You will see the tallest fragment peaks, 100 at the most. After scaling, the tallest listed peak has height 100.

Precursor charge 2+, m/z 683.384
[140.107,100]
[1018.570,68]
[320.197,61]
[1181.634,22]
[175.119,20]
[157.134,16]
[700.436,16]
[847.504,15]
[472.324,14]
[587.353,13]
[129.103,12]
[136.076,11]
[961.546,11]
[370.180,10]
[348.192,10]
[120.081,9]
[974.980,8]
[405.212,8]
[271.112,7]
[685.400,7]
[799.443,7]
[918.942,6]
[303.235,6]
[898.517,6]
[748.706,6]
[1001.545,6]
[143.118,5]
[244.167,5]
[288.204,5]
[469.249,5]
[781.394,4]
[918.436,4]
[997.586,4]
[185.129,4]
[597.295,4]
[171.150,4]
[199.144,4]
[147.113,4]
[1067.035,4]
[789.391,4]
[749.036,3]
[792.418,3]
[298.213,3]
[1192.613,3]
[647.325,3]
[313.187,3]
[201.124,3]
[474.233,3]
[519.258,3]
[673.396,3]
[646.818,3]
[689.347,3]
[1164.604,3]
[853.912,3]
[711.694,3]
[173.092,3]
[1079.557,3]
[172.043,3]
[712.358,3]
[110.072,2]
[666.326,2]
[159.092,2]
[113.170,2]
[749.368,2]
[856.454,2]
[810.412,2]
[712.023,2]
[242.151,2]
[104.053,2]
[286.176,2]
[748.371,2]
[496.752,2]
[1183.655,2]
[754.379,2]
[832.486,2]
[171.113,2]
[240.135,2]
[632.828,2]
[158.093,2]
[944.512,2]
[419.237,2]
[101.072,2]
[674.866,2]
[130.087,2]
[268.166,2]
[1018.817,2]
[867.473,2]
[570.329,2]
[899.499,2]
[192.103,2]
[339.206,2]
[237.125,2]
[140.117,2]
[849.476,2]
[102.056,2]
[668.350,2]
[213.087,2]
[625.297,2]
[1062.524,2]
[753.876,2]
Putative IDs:
1. K(+56.03)YGNFIDK(+56.03)LR (confidence 0.85)
2. (+56.03)-KYGNFIDK(+56.03)LR (confidence 0.05)
Positional isomers that this scan does not fully resolve.
PTMs: propionylation on K1 and propionylation on K8; Explained intensity: 47%; Bond coverage: 9 of 9; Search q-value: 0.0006; Protein match: GTP-binding protein 10 (GTPBP10, A4D1E9); Measured neutral mass: 1364.753 Da; Stretches of unproven order: none
Peaks accounted for for the leading candidate:
- immonium F, 120.081
- immonium Y, 136.076
- a1, 157.134
- y1-NH3, 158.093
- y1, 175.119
- y2, 288.204
- int(K(+56.03)L), 298.213
- a2, 320.197
- b2, 348.192
- b3, 405.212
- y3, 472.324
- b4, 519.258
- y4-NH3, 570.329
- y4, 587.353
- b5, 666.326
- prec-NH3^2, 674.866
- y5, 700.436
- y6, 847.504
- y7, 961.546
- y8-NH3, 1001.545
- y8, 1018.570
- y9-NH3, 1164.604
- y9, 1181.634

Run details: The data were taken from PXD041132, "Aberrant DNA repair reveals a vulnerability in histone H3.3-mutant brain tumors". The material is from Homo sapiens. Conditions of this sample: strain: U2OS; material: cells (histone gel bands from total extract). The protease here was trypsin. Measured on Q Exactive HF (HCD).